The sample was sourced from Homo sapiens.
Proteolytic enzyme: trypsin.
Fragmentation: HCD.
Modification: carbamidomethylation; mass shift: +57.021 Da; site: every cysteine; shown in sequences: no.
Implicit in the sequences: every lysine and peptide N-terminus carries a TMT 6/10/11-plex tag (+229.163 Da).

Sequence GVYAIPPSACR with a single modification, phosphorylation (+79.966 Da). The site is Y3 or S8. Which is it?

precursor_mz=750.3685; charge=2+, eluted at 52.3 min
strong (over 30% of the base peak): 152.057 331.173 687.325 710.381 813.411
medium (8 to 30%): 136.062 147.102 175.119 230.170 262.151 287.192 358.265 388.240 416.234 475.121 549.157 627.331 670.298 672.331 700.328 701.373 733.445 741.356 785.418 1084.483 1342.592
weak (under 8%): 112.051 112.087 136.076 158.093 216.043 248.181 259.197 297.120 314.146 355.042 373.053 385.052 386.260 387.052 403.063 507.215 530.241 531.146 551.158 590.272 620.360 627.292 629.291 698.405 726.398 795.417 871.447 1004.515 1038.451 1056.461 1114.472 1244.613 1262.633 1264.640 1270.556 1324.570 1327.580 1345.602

Compatible with y6 at 687.325, b4 at 700.328 and b5 at 813.411: Y3. Not compatible: S8. The site is Y3: GVY[Phospho]AIPPSACR.

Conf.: 99%
Peak annotations: {"175.12": "y1", "590.27": "y5", "687.33": "y6", "871.45": "y8", "1114.47": "y9", "287.19": "b1", "386.26": "b2", "629.29": "b3", "700.33": "b4", "813.41": "b5", "158.09": "y1-NH3", "670.30": "y6-NH3", "259.20": "a1", "358.27": "a2", "672.33": "a4", "785.42": "a5", "701.37": "prec-H3PO4 2+", "741.36": "prec-H2O 2+", "112.09": "immonium R-NH3", "136.08": "immonium Y", "216.04": "immonium Y(ph)", "230.17": "intact tag"}